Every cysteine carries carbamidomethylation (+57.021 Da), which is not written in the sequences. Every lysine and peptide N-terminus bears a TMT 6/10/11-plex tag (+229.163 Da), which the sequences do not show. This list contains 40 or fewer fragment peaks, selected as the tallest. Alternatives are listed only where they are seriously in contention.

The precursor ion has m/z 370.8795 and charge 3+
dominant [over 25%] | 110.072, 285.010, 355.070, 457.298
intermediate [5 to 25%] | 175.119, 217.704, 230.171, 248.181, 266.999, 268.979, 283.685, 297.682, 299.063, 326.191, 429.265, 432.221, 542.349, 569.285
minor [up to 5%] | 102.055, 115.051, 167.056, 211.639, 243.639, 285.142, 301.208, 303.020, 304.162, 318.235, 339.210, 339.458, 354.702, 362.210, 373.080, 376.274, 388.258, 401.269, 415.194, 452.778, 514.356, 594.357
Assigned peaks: {"102.06": "immonium E", "110.07": "immonium H", "175.12": "y1", "230.17": "whole tag", "285.14": "y4^2+", "301.21": "b1", "304.16": "y2", "401.27": "a2", "415.19": "y3-17", "429.27": "b2", "432.22": "y3", "514.36": "a3", "542.35": "b3", "569.29": "y4"}
Rank 1: AQLHQER 90%; or AQIHQER 10%
The sequence fits with Ile and with Leu.
PTMs: only the fixed ones
Monoisotopic mass: 1109.6144 Da
Error: +2.0 ppm
Backbone bonds with an ion: 6 of 6
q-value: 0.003
Measured neutral mass: 1109.617 Da
Residues whose order the peaks leave open: none

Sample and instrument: Source species: Rattus norvegicus. Sample details: material: adenohypophysis; multiplexed conditions: negative control and GnRH (gonadorelin) treated. The peptides come from proteins digested with trypsin. MS/MS on Q Exactive HF, fragmentation by HCD.